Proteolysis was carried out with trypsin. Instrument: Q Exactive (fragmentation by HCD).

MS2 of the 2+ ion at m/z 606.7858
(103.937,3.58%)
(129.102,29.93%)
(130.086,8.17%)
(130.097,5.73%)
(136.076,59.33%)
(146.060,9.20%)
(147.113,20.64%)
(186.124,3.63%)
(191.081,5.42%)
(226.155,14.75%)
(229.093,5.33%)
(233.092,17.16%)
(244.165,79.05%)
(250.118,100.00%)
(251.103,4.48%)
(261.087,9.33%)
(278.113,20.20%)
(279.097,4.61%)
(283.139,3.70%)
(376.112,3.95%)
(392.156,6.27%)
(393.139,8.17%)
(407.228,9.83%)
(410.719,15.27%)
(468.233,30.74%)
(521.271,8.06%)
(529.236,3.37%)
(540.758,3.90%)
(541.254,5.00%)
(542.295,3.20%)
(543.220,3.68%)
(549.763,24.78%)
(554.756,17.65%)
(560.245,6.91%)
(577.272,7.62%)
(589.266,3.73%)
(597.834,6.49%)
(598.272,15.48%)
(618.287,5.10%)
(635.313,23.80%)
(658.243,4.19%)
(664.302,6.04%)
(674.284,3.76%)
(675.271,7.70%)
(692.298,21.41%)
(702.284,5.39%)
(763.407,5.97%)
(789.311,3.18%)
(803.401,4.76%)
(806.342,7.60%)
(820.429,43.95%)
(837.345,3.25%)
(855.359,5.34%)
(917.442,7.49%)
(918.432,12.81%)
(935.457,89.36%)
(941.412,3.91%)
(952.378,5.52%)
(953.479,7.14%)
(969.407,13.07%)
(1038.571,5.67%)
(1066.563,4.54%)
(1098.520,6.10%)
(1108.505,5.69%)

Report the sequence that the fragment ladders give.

Precursor at m/z 606.7858 and 2+, hence neutral mass 1211.557 Da.

In the y series, reading runs from the C-terminus and begins at water plus a proton (19.018):
y1 147.113: +128.095 = K
y2 244.165: +97.052 = P
y3 407.228: +163.063 = Y
y4 521.271: +114.043 = N
y5 635.313: +114.042 = N
y6 763.407: +128.094 = K
y7 820.429: +57.022 = G
y8 935.457: +115.028 = D
y9 1098.520: +163.063 = Y
From the final y ion to the whole peptide (MH+): 114.04 = N

b series, reading in from the N-terminus, initial value a proton (1.007):
b2 278.113: +277.106 = maybe N + Y; order not shown
b3 393.139: +115.026 = D
b? 692.298: +299.159 = maybe L/I + W; order not shown
b? 806.342: +114.044 = N
b? 969.407: +163.065 = Y
From: last b ion; to: whole peptide (MH+ - H2O); difference: 225.15 = maybe K + P; order not shown

NYDGKNNYPK is the matched peptide, and its calculated mass is 1211.557 Da.

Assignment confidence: very high, 99%
Peak labels: [(147.113, "y1"), (244.165, "y2"), (407.228, "y3"), (521.271, "y4"), (635.313, "y5"), (763.407, "y6"), (820.429, "y7"), (410.719, "y7++"), (935.457, "y8"), (468.233, "y8++"), (1098.520, "y9"), (549.763, "y9++"), (278.113, "b2"), (393.139, "b3"), (692.298, "b6"), (806.342, "b7"), (969.407, "b8"), (129.102, "y1-H2O"), (130.086, "y1-NH3"), (226.155, "y2-H2O"), (618.287, "y5-NH3"), (803.401, "y7-NH3"), (917.442, "y8-H2O"), (918.432, "y8-NH3"), (540.758, "y9-H2O++"), (541.254, "y9-NH3++"), (261.087, "b2-NH3"), (376.112, "b3-NH3"), (560.245, "b5-H2O"), (674.284, "b6-H2O"), (675.271, "b6-NH3"), (789.311, "b7-NH3"), (952.378, "b8-NH3"), (250.118, "a2"), (664.302, "a6"), (941.412, "a8"), (598.272, "prec-NH3++"), (186.124, "GK internal"), (229.093, "NN internal"), (251.103, "YD-CO internal"), (279.097, "YD internal"), (392.156, "NNY internal"), (136.076, "immonium Y")]